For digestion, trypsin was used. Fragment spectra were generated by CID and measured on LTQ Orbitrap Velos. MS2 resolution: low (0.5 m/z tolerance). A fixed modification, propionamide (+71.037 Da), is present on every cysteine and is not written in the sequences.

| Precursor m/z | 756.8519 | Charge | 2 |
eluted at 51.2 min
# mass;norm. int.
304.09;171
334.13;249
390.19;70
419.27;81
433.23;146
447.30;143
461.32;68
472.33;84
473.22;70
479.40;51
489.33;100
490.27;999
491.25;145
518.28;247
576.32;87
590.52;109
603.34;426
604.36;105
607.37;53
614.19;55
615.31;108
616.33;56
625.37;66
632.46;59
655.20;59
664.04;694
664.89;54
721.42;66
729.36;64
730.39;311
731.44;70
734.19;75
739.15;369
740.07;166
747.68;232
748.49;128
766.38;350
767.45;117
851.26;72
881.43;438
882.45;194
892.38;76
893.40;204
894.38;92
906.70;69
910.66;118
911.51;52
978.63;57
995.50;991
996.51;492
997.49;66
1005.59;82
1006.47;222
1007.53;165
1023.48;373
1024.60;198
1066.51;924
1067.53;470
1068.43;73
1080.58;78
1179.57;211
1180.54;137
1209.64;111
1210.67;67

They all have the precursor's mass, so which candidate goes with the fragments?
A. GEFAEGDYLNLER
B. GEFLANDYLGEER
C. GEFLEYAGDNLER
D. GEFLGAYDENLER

It is B, GEFLANDYLGEER. Ion types: b and y; matched: 8 for A, 20 for B, 10 for C and 8 for D.

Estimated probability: 99%
What each peak is: y4 at 490.27; y8 at 995.50; y9 at 1066.51; y11 2+ at 664.04; y8 isotope at 996.51; y9 isotope at 1067.53; y7 at 881.43; y5 at 603.34; b9 at 1023.48; y6 at 766.38; b3 at 334.13; b5 at 518.28; parent-H2O 2+ at 747.68; b9-NH3 at 1006.47; y10 at 1179.57; b8-NH3 at 893.40; b9 isotope at 1024.60; y7 isotope at 882.45; y2 at 304.09; b9-NH3 isotope at 1007.53; y3 at 433.23; y4 isotope at 491.25; b4 at 447.30; y10 isotope at 1180.54; y6 isotope at 767.45; b11 at 1209.64; y10 2+ at 590.52; b6-NH3 at 615.31; y5 isotope at 604.36; y8-H2O 2+ at 489.33; b8-NH3 isotope at 894.38; y4-H2O at 472.33; a4 at 419.27; b10 at 1080.58; b8-H2O at 892.38; b11 isotope at 1210.67; b7-H2O at 729.36; b6 at 632.46; b6-NH3 isotope at 616.33; b6-H2O at 614.19